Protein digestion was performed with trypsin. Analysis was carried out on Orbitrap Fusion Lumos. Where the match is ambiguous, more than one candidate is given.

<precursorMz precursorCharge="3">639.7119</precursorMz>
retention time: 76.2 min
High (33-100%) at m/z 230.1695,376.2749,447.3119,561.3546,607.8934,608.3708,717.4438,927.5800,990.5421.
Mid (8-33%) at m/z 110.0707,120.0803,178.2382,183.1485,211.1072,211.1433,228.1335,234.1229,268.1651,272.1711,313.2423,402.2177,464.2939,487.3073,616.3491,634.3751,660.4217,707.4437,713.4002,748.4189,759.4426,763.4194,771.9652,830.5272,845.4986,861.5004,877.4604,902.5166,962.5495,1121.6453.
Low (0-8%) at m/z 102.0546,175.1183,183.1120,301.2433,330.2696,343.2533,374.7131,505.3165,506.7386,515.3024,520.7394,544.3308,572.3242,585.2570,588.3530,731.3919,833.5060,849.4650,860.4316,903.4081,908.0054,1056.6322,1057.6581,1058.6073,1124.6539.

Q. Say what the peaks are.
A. y1 376.2749; y2 447.3119; y3 561.3546; y4 660.4217; y5 717.4438; y6 830.5272; y7 927.5800; y7(2+) 464.2939; y8 1056.6322; y9(2+) 707.4437; y10(2+) 771.9652; y11(2+) 845.4986; y12(2+) 902.5166; b2 228.1335; b5 861.5004; b6 990.5421; y3-NH3 544.3308; b2-NH3 211.1072; a5 833.5060; a6 962.5495; int PL-CO 183.1485; int PL 211.1433; int PLG 268.1651; int EK[+229.1629] 487.3073; int EK[+229.1629]E 616.3491; int FEK[+229.1629] 634.3751; int EK[+229.1629]EP 713.4002; int NFEK[+229.1629] 748.4189; int FEK[+229.1629]E 763.4194; immonium E 102.0546; immonium F 120.0803; whole tag 230.1695

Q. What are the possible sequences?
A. INFEK[+229.1629]EPLGVNAK[+229.1629] (firm, 99%)

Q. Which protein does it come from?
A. Iron-responsive element-binding protein 1 (ACO1, A0ABI7X6T6), residues 601 to 613.

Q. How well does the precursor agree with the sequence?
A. The expected m/z is 639.7118, making the error +0.1 ppm.